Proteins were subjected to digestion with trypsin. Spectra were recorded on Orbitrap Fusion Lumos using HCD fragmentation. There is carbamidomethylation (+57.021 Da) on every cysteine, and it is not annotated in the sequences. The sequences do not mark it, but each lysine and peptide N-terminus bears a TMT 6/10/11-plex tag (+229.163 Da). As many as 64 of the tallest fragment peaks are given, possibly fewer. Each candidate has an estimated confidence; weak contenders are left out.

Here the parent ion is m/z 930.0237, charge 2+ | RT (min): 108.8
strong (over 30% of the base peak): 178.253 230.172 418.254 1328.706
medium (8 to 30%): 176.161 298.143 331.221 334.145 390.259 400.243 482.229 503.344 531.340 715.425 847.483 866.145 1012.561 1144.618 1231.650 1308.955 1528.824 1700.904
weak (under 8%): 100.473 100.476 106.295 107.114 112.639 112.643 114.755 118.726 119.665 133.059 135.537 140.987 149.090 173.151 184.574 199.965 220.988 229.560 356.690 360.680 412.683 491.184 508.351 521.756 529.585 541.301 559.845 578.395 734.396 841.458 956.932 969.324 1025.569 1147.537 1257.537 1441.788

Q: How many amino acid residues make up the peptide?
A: 15 residues long.

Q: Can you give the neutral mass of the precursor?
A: 1858.033 Da, obtained as 2 × (m/z − 1.00728).

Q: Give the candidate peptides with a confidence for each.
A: TSLPSPAEIQAVFNR (prob. 99%)

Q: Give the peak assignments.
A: 1328.71 = y12; 418.25 = b2; 230.17 = whole tag; 503.34 = a3; 331.22 = b1; 1012.56 = b8; 531.34 = b3; 1528.82 = y14; 1144.62 = y10; 847.48 = y7; 482.23 = int PSPAE; 715.43 = b5; 390.26 = a2; 298.14 = int PAE; 1231.65 = y11; 400.24 = b2-H2O; 734.40 = y6; 1441.79 = y13

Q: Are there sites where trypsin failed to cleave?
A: It has none.

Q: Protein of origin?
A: DegV family protein (Dhaf_2816, B8FXC1), residues 68 to 82.

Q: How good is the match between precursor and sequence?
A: Error +9.5 ppm vs. calculated m/z 930.0149.

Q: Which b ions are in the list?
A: b1, b2, b3, b5 and b8.